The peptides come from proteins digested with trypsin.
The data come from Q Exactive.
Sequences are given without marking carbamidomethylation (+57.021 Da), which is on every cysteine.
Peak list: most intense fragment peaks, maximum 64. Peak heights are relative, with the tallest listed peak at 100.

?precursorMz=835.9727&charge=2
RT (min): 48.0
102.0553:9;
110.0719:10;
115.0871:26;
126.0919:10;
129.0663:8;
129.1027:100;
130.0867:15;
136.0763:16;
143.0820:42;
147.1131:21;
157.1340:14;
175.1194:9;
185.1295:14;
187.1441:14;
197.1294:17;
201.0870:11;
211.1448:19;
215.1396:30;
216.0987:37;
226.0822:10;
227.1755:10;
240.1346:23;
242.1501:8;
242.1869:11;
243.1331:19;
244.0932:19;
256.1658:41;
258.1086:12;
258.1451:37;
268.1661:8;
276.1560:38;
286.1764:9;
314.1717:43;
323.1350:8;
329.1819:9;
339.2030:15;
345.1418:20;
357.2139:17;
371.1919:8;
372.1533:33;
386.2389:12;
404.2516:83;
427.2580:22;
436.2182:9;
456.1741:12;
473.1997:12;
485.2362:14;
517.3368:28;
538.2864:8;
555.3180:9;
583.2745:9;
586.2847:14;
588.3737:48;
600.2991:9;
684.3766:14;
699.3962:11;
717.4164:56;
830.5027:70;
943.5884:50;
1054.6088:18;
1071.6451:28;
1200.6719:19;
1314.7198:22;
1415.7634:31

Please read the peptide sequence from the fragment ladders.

From precursor m/z 835.9727 and charge 2+, the neutral mass comes to 1669.931 Da.

From the C-terminus, the y series, with water plus one proton (19.018) as its origin:
y1 147.1131: +128.0953 = K
y2 276.1560: +129.0429 = E
y3 404.2516: +128.0956 = K
y4 517.3368: +113.0852 = L/I
y5 588.3737: +71.0369 = A
y6 717.4164: +129.0427 = E
y7 830.5027: +113.0863 = L/I
y8 943.5884: +113.0857 = L/I
y9 1071.6451: +128.0567 = Q
y11 1314.7198: +243.0747 = a gap that may be D + Q, or E + N (this step gives no order)
y12 1415.7634: +101.0436 = T
Going from the last y ion to the whole peptide (MH+): 255.17 = a gap that may be R + V (this step gives no order)

b series | from N-terminus | start H+ (1.007):
b2 143.0820: +142.0747 = perhaps A + A
b3 256.1658: +113.0838 = L/I
b4 357.2139: +101.0481 = T
b6 600.2991: +243.0852 = a gap that may be D + Q, or E + N, or G + W (this step gives no order)

Partial sequence: [142.0747]LT[243.0852]QLLEALKEK. Mass does not tell L from I, so L stands for either.

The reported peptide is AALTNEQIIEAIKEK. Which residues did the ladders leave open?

AA weighs 142.074, for the gap of 142.0747.
NE weighs 243.086, for the gap of 243.0852.
Calculated mass 1669.925 Da; observed 1669.931 Da.

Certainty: 99%
Fragment annotation: 102.0553 [immonium E]; 115.0871 [a2]; 129.1027 [y1-H2O]; 130.0867 [y1-NH3]; 143.0820 [b2]; 147.1131 [y1]; 157.1340 [int AL-CO]; 185.1295 [int AL]; 187.1441 [int LT-CO]; 197.1294 [int LT-H2O]; 201.0870 [int EA]; 215.1396 [int LT]; 216.0987 [int TN]; 226.0822 [int NE-H2O]; 227.1755 [int II]; 242.1501 [int QI]; 242.1869 [int IK]; 243.1331 [int IE]; 244.0932 [int NE]; 256.1658 [b3]; 258.1086 [int EQ]; 258.1451 [y2-H2O]; 268.1661 [int ALT-H2O]; 276.1560 [y2]; 286.1764 [int ALT]; 314.1717 [int IEA]; 329.1819 [int LTN]; 339.2030 [b4-H2O]; 345.1418 [int TNE]; 357.2139 [b4]; 371.1919 [int EQI]; 372.1533 [int NEQ]; 386.2389 [y3-H2O]; 404.2516 [y3]; 427.2580 [int IIEA]; 473.1997 [int TNEQ]; 485.2362 [int NEQI]; 517.3368 [y4]; 583.2745 [b6-NH3]; 588.3737 [y5]; 600.2991 [b6]; 717.4164 [y6]; 830.5027 [y7]; 943.5884 [y8]; 1054.6088 [y9-NH3]; 1071.6451 [y9]; 1314.7198 [y11]; 1415.7634 [y12]